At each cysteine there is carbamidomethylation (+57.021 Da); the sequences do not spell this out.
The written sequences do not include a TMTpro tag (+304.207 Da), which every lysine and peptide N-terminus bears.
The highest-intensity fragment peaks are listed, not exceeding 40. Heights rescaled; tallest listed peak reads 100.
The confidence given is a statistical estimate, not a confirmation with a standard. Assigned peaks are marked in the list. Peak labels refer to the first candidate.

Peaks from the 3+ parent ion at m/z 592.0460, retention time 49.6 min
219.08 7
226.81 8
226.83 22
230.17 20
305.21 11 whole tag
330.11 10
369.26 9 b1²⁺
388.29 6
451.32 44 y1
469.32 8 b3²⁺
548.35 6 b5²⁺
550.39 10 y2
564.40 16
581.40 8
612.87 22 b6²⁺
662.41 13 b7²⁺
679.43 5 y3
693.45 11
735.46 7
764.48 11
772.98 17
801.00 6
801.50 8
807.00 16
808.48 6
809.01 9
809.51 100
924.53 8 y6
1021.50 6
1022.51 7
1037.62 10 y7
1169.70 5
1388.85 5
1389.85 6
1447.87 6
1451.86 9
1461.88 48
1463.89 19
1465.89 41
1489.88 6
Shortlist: {"KLSSAEVK": "99%"}
Modified residues: only the fixed ones
Calculated mass: 1773.1182 Da
Error: -1.1 ppm
Matched intensity: 25%
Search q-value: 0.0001
Protein: OmpA-like domain-containing protein (Bd2244, Q6MKY2)
Species: Bdellovibrio bacteriovorus

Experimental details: The sample was obtained from Bdellovibrio bacteriovorus HD100. Sample conditions: strain: HD100 and K-12 MG1655; material: cell pellet; genotype: wild type; medium: Ca/HEPES buffer. enzyme=trypsin. For these measurements the instrument was Orbitrap Fusion Lumos.